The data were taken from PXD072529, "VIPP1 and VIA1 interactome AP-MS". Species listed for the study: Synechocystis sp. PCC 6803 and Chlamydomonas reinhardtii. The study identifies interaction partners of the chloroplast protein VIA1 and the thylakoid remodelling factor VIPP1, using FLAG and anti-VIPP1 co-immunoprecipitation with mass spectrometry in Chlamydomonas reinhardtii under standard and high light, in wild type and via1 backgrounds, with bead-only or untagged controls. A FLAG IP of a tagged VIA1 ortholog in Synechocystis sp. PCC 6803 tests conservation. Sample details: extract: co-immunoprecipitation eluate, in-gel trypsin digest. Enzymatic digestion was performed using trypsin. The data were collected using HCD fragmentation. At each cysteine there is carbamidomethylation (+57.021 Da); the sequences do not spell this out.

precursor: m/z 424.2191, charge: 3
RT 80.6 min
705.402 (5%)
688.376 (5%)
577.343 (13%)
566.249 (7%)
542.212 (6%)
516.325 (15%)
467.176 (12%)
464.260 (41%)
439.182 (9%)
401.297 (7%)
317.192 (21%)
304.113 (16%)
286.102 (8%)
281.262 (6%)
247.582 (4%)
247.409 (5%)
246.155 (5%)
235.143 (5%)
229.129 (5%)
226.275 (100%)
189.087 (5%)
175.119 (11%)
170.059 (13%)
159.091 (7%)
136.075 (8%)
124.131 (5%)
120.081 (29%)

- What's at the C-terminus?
  The residue is arginine (R).

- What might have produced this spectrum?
  TSDYVQLFAAR
How sure: 0.99

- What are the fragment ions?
  y1 175.119, y2 246.155, y3 317.192, y4 464.260, y5 577.343, y6 705.402, b2 189.087, b3 304.113, b4 467.176, b5 566.249, y2-17 229.129, y6-17 688.376, b3-18 286.102, a4 439.182, imm F 120.081, imm Y 136.075

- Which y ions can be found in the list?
  y1, y2, y3, y4, y5 and y6.

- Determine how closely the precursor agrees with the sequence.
  Error +0.1 ppm vs. calculated m/z 424.2191.

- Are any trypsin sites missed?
  It has none.